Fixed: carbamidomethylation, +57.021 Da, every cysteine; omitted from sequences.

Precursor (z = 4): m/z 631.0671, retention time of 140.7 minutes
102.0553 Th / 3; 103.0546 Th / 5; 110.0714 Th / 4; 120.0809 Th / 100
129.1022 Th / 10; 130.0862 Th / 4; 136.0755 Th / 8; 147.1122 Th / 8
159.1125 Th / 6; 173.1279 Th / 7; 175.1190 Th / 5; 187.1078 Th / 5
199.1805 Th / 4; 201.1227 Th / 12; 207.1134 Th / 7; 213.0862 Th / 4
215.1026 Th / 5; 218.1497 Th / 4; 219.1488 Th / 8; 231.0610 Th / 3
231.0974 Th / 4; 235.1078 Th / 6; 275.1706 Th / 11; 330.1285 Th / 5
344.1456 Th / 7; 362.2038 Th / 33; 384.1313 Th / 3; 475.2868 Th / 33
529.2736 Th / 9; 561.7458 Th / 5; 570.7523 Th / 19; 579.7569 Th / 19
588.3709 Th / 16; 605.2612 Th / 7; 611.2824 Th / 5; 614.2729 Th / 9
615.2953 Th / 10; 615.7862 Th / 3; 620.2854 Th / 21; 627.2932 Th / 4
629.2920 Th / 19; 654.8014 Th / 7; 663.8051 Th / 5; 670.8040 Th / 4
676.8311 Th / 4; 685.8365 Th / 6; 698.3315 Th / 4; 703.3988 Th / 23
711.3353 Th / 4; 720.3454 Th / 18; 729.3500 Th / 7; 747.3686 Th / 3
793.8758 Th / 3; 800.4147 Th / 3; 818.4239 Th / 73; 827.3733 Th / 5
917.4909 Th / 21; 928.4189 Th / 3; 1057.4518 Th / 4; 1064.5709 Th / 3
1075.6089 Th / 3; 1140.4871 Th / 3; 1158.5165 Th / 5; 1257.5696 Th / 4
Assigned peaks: 102.0553 is immonium E, 110.0714 is immonium H, 120.0809 is immonium F, 129.1022 is y1-H2O, 130.0862 is y1-NH3, 147.1122 is y1, 187.1078 is int VD-CO, 201.1227 is y2-NH3, 207.1134 is int SF-CO, 213.0862 is int ET-H2O, 215.1026 is int VD, 218.1497 is y2, 231.0610 is int DD, 231.0974 is int ET, 235.1078 is int SF, 275.1706 is y3, 330.1285 is int VDD, 344.1456 is int DDI, 362.2038 is y4, 384.1313 is b3, 475.2868 is y5, 570.7523 is b10-H2O^2+, 579.7569 is b10^2+, 588.3709 is y6, 620.2854 is b11-H2O^2+, 629.2920 is b11^2+, 676.8311 is b12-H2O^2+, 685.8365 is b12^2+, 698.3315 is b6, 703.3988 is y7, 720.3454 is b13-H2O^2+, 729.3500 is b13^2+, 793.8758 is b14-H2O^2+, 800.4147 is y8-H2O, 818.4239 is y8, 827.3733 is b7, 917.4909 is y9, 928.4189 is b8, 1057.4518 is b9, 1064.5709 is y10, 1140.4871 is b10-H2O, 1158.5165 is b10, 1257.5696 is b11
Match: MDHSKVETETVLSFVDDIISGAK (very strong, 99%)
Mods: none
Chemical formula: C109H177N27O39S
Precursor error: -1.0 ppm
Intensity explained: 82%
Bond coverage: 18 of 22
Protein match: Astrotactin-1 (Astn1, Q61137)
Species: Mus musculus

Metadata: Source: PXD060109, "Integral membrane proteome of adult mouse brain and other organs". The sample was sourced from Mus musculus. Recorded for this sample: genotype: wild type; material: forebrain; extract: integral membrane fraction (carbonate-extracted); time: adult. Protein cleavage by trypsin.